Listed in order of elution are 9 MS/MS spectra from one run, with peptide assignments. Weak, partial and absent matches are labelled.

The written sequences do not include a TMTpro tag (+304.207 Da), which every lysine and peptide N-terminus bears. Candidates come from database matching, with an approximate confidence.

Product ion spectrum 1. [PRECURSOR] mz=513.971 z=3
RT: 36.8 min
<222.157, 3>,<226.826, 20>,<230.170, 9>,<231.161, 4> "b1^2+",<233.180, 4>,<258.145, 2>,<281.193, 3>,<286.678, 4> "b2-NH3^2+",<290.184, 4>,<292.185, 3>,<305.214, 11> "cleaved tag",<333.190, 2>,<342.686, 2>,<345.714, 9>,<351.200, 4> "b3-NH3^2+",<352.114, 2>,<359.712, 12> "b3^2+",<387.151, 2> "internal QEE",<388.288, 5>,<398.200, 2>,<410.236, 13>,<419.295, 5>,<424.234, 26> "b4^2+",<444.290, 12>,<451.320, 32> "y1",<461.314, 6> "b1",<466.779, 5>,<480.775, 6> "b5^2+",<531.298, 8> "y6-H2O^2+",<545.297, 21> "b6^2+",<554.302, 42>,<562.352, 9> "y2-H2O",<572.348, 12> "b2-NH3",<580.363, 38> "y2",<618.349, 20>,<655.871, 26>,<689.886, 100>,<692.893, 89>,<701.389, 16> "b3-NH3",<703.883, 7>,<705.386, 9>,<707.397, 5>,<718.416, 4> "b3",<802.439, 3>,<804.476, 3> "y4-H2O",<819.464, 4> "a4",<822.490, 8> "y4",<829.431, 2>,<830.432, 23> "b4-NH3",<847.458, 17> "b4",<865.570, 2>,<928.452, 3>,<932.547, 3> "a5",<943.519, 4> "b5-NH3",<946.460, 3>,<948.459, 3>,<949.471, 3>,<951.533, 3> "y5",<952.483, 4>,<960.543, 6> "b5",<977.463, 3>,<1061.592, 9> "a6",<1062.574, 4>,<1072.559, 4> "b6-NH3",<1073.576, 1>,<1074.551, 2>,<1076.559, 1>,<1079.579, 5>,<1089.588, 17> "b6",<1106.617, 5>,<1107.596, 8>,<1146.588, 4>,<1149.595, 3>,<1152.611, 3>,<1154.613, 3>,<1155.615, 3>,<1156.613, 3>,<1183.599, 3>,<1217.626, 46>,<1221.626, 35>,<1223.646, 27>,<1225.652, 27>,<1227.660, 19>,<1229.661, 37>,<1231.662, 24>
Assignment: RQEEIEK [confident, 99%]
Elemental formula: C54[13C]14H116N14[15N]4O21 | Calculated monoisotopic mass: 1538.8914 Da | Source protein: FHA domain-containing protein (Bd0474, Q6MQJ2) | Order taken from the database: none

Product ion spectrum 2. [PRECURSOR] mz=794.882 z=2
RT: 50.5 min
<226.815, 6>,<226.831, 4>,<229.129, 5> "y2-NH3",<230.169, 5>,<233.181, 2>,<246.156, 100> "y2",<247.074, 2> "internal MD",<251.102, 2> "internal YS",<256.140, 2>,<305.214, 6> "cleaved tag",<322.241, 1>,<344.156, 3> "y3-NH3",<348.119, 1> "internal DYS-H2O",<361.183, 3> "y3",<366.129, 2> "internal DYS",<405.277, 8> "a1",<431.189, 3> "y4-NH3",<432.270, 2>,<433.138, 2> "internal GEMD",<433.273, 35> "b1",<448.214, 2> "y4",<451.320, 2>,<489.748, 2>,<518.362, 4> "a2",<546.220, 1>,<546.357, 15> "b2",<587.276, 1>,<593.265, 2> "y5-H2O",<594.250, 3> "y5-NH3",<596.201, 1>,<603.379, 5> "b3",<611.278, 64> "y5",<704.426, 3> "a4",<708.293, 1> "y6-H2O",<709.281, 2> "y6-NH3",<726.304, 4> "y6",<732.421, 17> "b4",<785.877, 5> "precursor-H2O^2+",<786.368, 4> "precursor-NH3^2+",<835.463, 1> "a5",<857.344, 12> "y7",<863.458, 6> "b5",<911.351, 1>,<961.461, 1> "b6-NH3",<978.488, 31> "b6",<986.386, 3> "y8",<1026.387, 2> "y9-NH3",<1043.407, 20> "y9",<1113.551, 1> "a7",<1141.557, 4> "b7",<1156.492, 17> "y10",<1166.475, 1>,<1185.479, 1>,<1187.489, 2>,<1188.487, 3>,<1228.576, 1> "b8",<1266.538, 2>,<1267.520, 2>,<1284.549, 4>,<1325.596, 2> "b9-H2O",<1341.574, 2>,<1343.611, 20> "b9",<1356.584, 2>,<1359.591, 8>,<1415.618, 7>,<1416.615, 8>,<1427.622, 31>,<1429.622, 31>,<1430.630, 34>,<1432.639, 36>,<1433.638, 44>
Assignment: QIGEMDYSDAR [confident, 99%]
Elemental formula: C60[13C]7H106N16[15N]2O24S | Calculated monoisotopic mass: 1587.7524 Da | Source protein: Uncharacterized protein (Bd1852, Q6MLZ9) | Order taken from the database: A10-R11

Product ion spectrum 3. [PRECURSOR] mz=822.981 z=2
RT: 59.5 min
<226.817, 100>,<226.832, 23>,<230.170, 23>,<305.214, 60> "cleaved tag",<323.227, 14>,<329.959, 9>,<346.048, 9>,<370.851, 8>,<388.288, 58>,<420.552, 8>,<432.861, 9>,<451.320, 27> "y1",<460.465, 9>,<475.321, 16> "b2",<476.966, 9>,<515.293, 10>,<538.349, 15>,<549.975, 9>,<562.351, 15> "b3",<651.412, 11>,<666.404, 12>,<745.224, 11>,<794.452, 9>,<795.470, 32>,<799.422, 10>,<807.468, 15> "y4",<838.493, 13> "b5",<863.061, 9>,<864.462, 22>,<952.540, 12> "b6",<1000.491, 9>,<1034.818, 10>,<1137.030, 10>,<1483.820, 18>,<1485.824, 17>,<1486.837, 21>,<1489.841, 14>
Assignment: GLSLYNQNK [probable, 90%]
Elemental formula: C61[13C]14H123N15[15N]4O21 | Calculated monoisotopic mass: 1643.9492 Da | Source protein: Uncharacterized protein (Bd3554, Q6MHI8) | Order taken from the database: G1-L2, L4-Y5, Q7-N8

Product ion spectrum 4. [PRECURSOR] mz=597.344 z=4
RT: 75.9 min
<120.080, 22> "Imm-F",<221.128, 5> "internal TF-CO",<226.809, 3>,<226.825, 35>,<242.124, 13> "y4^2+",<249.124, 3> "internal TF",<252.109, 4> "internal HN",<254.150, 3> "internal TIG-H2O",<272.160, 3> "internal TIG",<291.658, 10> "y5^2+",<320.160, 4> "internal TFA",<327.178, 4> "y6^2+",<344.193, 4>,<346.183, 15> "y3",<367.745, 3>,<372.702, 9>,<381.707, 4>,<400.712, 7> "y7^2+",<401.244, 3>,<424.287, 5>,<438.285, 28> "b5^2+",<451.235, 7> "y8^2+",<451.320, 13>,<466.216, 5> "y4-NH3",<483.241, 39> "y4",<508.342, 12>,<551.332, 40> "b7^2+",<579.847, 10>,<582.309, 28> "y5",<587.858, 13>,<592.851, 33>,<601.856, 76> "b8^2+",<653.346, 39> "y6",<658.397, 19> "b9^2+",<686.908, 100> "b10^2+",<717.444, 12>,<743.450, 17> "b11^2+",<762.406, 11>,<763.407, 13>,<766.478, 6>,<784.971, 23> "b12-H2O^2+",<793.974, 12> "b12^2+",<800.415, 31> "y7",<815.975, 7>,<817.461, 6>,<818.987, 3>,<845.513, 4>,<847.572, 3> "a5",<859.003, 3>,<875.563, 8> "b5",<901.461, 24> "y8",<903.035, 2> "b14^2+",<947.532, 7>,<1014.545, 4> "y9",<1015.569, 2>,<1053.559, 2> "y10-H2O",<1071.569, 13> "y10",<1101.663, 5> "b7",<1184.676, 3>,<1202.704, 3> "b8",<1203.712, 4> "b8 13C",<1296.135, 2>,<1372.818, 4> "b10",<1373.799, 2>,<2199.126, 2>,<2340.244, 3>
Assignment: RSTILPETIGLTFAVHNGR [confident, 99%]
Elemental formula: C100[13C]7H177N29[15N]2O30 | Calculated monoisotopic mass: 2385.3453 Da | Source protein: Small ribosomal subunit protein uS19 (rpsS, Q6MJ18) | Order taken from the database: R1-L5, P6-E7, N17-R19

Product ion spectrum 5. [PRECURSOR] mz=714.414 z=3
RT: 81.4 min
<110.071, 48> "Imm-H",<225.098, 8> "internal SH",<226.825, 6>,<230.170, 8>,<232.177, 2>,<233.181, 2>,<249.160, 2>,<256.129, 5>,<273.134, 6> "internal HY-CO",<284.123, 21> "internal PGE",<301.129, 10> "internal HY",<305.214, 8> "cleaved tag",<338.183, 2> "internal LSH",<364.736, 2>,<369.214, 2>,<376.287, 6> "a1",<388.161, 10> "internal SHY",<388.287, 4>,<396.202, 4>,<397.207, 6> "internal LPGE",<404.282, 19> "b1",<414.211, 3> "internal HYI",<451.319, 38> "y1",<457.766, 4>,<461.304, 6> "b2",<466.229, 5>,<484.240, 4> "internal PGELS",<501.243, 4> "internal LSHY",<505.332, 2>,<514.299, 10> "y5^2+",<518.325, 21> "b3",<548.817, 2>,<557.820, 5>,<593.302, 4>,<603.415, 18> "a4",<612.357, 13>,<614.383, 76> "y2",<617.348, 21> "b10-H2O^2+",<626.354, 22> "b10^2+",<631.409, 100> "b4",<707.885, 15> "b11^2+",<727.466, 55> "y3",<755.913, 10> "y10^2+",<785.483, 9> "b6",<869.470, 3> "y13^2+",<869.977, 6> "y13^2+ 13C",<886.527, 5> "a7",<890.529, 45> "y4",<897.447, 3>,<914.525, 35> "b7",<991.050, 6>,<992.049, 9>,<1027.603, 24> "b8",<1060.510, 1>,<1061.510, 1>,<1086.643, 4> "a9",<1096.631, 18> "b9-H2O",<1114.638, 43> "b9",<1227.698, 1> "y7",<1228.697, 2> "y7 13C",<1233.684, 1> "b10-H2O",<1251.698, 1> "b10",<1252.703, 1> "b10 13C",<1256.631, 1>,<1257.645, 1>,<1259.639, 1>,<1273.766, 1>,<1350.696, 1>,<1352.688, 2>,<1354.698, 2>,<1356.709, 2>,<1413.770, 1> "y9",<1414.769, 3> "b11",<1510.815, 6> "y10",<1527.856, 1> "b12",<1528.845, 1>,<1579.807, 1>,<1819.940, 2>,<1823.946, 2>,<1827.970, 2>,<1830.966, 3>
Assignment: VGGLPGELSHYIYK [confident, 99%]
Elemental formula: C88[13C]14H159N19[15N]4O26 | Calculated monoisotopic mass: 2140.2178 Da | Source protein: L-glutamate gamma-semialdehyde dehydrogenase (putA, Q6MNK1) | Order taken from the database: none

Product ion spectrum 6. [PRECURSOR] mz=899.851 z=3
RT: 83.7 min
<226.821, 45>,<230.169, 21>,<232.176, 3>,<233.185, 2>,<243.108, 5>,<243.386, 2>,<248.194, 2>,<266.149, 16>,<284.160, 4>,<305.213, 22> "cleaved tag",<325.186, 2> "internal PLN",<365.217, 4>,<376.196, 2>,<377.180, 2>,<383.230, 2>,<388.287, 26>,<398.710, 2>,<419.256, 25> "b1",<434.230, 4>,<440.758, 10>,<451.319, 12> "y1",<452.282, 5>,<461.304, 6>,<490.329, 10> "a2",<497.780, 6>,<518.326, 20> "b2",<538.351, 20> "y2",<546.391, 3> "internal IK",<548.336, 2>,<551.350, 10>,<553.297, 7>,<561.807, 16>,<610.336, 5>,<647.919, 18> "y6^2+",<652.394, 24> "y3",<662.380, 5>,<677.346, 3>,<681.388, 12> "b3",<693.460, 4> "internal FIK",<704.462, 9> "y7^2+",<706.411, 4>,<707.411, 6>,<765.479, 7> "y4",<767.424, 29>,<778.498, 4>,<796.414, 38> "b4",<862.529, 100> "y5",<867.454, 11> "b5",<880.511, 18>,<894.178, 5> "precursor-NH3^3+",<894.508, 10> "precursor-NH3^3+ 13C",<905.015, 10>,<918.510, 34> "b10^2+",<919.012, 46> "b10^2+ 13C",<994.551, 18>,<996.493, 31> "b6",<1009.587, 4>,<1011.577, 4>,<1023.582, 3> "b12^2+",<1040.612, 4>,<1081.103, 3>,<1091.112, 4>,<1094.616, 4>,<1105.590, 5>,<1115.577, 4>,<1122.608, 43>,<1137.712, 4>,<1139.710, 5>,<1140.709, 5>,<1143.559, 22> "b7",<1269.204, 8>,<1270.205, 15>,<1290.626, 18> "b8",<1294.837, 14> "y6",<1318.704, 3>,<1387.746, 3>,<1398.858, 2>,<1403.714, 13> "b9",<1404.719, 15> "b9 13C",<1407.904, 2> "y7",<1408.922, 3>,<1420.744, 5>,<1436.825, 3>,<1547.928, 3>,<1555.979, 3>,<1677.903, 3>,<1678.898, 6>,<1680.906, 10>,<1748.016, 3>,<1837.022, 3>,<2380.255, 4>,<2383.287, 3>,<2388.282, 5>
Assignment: NVYDAEFFIKPLNSK [confident, 99%]
Elemental formula: C108[13C]21H200N22[15N]6O33 | Calculated monoisotopic mass: 2696.5359 Da | Source protein: DUF177 domain-containing protein (Bd2016, Q6MLJ3) | Order taken from the database: none

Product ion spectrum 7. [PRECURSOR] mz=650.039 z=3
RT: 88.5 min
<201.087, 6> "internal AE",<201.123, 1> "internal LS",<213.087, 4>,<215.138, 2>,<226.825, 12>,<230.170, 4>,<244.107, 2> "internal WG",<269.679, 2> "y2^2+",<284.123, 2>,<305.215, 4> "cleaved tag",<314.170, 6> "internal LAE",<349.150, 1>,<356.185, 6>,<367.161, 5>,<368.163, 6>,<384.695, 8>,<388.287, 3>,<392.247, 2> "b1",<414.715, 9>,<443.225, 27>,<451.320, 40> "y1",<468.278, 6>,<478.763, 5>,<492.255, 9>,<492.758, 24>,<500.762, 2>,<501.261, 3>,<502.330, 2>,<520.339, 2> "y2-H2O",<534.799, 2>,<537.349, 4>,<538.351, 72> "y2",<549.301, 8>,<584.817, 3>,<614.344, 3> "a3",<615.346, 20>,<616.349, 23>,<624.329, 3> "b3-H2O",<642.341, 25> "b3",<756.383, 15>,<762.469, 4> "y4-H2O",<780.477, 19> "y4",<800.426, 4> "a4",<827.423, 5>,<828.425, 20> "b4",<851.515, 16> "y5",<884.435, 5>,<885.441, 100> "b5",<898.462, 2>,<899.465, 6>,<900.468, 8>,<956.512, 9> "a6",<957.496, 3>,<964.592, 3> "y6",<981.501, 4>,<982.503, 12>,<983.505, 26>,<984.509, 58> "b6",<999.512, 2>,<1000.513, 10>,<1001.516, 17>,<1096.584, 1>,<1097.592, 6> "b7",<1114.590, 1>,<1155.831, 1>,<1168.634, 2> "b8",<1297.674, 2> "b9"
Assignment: SSYWGVLAELSK [confident, 99%]
Elemental formula: C78[13C]14H144N16[15N]4O25 | Calculated monoisotopic mass: 1947.0963 Da | Source protein: DNA topoisomerase 1 (topA, Q6MP96) | Order taken from the database: S2-Y3

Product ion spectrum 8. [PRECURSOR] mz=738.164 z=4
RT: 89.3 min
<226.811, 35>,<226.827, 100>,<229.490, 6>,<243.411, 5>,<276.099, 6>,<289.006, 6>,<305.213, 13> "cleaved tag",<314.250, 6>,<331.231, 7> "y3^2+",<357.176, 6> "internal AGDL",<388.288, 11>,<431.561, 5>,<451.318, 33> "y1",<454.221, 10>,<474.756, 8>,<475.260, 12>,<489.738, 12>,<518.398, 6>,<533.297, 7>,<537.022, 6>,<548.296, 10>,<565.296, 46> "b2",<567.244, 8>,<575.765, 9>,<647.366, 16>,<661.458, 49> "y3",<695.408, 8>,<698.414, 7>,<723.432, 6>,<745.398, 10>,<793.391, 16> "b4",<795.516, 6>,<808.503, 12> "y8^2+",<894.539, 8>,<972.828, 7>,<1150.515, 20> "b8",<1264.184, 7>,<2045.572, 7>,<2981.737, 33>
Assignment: MEPMNAGDLAFFDKIPLK [possible, 45%] or MEPMNAGDIAFFDKIPLK [possible, 45%]
Leucine and isoleucine cannot be told apart here.

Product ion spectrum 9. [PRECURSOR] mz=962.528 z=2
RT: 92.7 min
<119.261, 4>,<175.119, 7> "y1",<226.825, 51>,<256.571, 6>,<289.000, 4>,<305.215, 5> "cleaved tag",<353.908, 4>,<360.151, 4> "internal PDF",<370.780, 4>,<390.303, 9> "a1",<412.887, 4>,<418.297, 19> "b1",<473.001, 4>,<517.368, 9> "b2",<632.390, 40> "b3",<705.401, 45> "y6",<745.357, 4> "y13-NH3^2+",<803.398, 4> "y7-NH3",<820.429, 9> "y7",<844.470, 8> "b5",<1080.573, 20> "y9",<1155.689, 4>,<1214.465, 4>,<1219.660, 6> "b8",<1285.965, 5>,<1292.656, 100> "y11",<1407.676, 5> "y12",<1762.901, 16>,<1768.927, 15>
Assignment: LVDPDFIDLFGVNR [confident, 99%]
Elemental formula: C83[13C]7H139N19[15N]2O25 | Calculated monoisotopic mass: 1923.0427 Da | Source protein: Fido domain-containing protein (Bd2033, Q6MLH7) | Order taken from the database: P4-D5, F6-I7, L9-N13

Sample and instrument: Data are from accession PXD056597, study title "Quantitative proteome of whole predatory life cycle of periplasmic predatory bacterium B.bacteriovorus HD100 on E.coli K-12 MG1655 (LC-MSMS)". The analysed material came from Bdellovibrio bacteriovorus HD100. Digestion: trypsin. Spectrometer: Orbitrap Fusion Lumos.